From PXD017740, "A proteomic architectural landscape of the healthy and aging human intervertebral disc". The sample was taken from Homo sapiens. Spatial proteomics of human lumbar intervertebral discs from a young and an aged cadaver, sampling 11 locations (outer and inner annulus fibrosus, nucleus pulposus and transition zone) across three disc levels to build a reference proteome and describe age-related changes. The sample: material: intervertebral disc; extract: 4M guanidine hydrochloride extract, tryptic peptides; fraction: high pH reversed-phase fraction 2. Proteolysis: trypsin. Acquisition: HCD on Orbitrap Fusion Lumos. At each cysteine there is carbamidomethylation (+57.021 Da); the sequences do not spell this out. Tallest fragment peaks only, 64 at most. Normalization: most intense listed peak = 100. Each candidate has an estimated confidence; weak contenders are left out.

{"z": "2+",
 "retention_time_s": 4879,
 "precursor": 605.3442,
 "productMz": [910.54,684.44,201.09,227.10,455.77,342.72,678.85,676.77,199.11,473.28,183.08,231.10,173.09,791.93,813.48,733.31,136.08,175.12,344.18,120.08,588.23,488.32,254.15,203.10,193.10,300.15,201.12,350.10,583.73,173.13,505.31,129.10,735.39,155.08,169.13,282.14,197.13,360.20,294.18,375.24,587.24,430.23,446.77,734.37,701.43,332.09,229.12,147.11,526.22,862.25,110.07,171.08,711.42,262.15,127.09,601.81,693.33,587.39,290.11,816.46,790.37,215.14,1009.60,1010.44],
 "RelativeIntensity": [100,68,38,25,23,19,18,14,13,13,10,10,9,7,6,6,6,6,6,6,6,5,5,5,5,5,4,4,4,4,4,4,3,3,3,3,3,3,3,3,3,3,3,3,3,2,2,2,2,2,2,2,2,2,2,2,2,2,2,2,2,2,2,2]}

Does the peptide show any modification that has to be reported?
None.

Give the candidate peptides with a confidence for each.
EAVPEPVLLSR (confidence 99%)

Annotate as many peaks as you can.
169.13 internal-VP-CO | 173.09 a2+ | 173.13 internal-LS-CO | 175.12 y1+ | 183.08 b2-H2O+ | 197.13 internal-VP | 199.11 internal-PE-CO | 201.09 b2+ | 201.12 internal-LS | 227.10 internal-PE | 262.15 y2+ | 282.14 b3-H2O+ | 300.15 b3+ | 342.72 y6++ | 375.24 y3+ | 446.77 y8-H2O++ | 455.77 y8++ | 488.32 y4+ | 505.31 y9++ | 587.39 y5+ | 684.44 y6+ | 813.48 y7+ | 910.54 y8+ | 1009.60 y9+